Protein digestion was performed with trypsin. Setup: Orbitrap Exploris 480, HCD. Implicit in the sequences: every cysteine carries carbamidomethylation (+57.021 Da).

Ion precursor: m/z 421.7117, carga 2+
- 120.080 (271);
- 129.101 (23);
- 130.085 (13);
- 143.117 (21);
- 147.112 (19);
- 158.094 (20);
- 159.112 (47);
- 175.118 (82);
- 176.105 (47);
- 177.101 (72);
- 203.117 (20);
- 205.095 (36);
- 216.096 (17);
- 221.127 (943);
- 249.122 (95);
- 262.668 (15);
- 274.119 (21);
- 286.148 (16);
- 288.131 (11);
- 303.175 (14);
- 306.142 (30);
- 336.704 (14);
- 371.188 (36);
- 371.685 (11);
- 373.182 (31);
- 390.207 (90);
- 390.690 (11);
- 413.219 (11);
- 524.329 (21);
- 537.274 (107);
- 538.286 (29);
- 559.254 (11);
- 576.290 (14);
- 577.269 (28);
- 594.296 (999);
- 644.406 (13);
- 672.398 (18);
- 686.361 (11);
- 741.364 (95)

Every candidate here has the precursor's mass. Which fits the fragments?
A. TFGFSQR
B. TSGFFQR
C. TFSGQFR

A
Matched fragment ions of the b and y series: 9 for A, 4 for B and 5 for C.

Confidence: firm, 99%
Fragment annotation: imm F (120.080); y1-NH3 (158.094); y1 (175.118); internal FG-CO (177.101); internal FG (205.095); internal SQ (216.096); a2 (221.127); b2 (249.122); y2-NH3 (286.148); b3-H2O (288.131); y2 (303.175); b3 (306.142); y6(2+) (371.188); y3-NH3 (373.182); y3 (390.207); y4 (537.274); y5-H2O (576.290); y5-NH3 (577.269); y5 (594.296); y6 (741.364)